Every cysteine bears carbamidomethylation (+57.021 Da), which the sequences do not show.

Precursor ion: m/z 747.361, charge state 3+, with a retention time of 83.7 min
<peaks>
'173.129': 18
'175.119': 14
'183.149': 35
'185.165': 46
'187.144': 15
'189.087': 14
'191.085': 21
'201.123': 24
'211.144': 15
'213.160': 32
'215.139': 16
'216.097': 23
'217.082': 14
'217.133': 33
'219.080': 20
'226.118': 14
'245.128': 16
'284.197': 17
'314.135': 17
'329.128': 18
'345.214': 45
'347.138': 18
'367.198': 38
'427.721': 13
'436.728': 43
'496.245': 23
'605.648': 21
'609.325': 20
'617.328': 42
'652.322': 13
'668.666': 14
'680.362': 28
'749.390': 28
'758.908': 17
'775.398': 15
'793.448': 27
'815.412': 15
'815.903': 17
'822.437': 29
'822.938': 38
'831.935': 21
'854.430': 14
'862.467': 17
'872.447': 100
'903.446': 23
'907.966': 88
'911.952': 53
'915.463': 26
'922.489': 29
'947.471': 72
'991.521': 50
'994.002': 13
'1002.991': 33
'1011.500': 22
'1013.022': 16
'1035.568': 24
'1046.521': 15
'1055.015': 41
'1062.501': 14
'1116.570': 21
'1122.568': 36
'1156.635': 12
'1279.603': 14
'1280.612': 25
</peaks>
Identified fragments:
| m/z | ion |
|---|---|
| 191.085 | a2 |
| 219.080 | b2 |
| 329.128 | b3-H2O |
| 347.138 | b3 |
| 367.198 | y3 |
| 496.245 | y4 |
| 609.325 | y5 |
| 680.362 | y6 |
| 758.908 | y13-NH3++ |
| 793.448 | y7 |
| 822.938 | y14-H2O++ |
| 831.935 | y14++ |
| 903.446 | y15-NH3++ |
| 911.952 | y15++ |
| 922.489 | y8 |
| 947.471 | y16++ |
| 1002.991 | y17-NH3++ |
| 1011.500 | y17++ |
| 1035.568 | y9 |
| 1055.015 | y18++ |
Candidate: MSQACEQQNKLELALEGYK
Match confidence: almost certain, 99%
PTMs: only the fixed ones | Calculated mass: 2239.0613 Da | Matched intensity: 34% | Bond coverage: 12 of 18 | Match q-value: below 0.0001 | From protein: Tetratricopeptide repeat protein 19, mitochondrial (NEMVEDRAFT_v1g240214, A7RRN8) | Species: Nematostella vectensis | Neutral mass: 2239.061 Da | Stretches of unproven order: E6-K10, G17-K19

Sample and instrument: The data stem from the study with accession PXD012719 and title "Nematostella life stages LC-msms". Sample from Nematostella vectensis. Digestion protease: trypsin. MS/MS on Q Exactive, fragmentation by HCD.